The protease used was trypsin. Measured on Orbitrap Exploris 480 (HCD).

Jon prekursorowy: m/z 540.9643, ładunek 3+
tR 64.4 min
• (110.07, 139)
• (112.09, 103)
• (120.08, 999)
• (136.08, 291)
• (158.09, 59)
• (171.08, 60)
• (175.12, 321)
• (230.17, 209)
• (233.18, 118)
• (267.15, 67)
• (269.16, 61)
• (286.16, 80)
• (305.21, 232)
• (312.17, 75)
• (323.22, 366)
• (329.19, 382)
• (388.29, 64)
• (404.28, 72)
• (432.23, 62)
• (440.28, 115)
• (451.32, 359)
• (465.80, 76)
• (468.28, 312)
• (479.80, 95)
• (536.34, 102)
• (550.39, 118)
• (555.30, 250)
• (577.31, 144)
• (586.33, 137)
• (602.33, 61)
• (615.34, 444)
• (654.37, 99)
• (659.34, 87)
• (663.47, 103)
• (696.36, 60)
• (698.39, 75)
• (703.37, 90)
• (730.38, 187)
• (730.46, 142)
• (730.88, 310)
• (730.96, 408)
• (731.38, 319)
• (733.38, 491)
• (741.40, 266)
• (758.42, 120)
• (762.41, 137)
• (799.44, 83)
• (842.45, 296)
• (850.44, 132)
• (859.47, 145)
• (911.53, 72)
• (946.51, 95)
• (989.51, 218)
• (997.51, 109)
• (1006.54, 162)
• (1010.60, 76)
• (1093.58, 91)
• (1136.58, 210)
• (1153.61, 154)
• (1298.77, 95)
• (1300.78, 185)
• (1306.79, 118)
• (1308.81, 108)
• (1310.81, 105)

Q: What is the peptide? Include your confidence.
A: [TMTpro]-YFFTSVSRPGR
Probability correct: 0.99
Other candidates: none in contention

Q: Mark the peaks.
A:
- 120.08: imm. F
- 615.34: b2
- 329.19: y3
- 175.12: y1
- 468.28: b1
- 842.45: y8-NH3
- 136.08: imm. Y
- 741.40: y7-NH3
- 555.30: y5-NH3
- 305.21: cleaved tag
- 989.51: y9-NH3
- 1136.58: b7
- 1006.54: y9
- 1153.61: y10
- 859.47: y8
- 577.31: y10^2
- 762.41: b3
- 758.42: y7
- 440.28: a1
- 112.09: imm. R-NH3
- 654.37: y6-NH3
- 312.17: y3-NH3
- 158.09: y1-NH3

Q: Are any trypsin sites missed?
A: There are none.